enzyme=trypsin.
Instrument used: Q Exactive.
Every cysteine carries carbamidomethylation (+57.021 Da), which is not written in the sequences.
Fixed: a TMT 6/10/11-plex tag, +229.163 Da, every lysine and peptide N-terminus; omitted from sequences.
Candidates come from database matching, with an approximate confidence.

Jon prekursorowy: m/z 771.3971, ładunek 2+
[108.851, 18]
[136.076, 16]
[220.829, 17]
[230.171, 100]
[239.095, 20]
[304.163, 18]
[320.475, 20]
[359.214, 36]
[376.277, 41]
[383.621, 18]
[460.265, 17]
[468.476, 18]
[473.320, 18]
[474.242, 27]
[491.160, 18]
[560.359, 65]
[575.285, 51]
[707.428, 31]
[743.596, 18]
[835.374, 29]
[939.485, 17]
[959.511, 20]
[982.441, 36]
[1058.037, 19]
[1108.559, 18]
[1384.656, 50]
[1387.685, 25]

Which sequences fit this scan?
1) ETDMEFPSK	0.99

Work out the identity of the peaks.
230.171 cleaved tag
560.359 y3
575.285 b3
376.277 y1
982.441 b6
359.214 b1
707.428 y4
835.374 b5
460.265 b2

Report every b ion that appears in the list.
b1, b2, b3, b5 and b6.

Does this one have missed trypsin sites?
No site was missed.

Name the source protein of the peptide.
E3 SUMO-protein ligase RanBP2 (Ranbp2, Q9ERU9), residues 2658 to 2666.